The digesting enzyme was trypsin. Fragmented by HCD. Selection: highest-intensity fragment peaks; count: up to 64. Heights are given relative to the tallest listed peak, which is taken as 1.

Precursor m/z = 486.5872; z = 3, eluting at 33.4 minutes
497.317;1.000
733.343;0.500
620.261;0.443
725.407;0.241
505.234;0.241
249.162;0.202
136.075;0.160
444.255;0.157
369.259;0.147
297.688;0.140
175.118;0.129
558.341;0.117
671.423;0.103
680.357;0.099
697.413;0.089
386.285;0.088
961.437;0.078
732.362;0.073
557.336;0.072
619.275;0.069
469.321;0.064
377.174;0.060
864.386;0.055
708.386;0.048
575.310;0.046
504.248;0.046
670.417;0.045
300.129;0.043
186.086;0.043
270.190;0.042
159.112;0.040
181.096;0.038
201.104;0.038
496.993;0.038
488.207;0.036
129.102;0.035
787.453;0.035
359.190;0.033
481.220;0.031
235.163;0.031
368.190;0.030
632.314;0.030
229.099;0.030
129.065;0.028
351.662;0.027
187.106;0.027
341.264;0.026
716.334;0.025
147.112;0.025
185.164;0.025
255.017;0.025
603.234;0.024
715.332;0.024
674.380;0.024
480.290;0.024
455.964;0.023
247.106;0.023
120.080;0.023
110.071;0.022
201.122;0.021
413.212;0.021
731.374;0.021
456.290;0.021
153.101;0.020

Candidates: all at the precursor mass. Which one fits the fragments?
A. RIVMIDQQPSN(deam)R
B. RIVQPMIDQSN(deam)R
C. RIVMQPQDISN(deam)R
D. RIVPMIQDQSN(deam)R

Option: B; peptide: RIVQPMIDQSN(deam)R. For the b and y ions, the match counts are 4 for A, 14 for B, 6 for C and 6 for D.

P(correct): 0.98
Peak assignments: 175.118 y1 | 201.104 internal PM-CO | 229.099 internal PM | 249.162 b4++ | 270.190 b2 | 297.688 b5++ | 341.264 a3 | 369.259 b3 | 377.174 y3 | 469.321 a4 | 480.290 b4-NH3 | 481.220 y8++ | 488.207 y4-NH3 | 497.317 b4 | 505.234 y4 | 603.234 y5-NH3 | 620.261 y5 | 697.413 a6 | 708.386 b6-NH3 | 715.332 y6-H2O | 725.407 b6 | 733.343 y6 | 864.386 y7 | 961.437 y8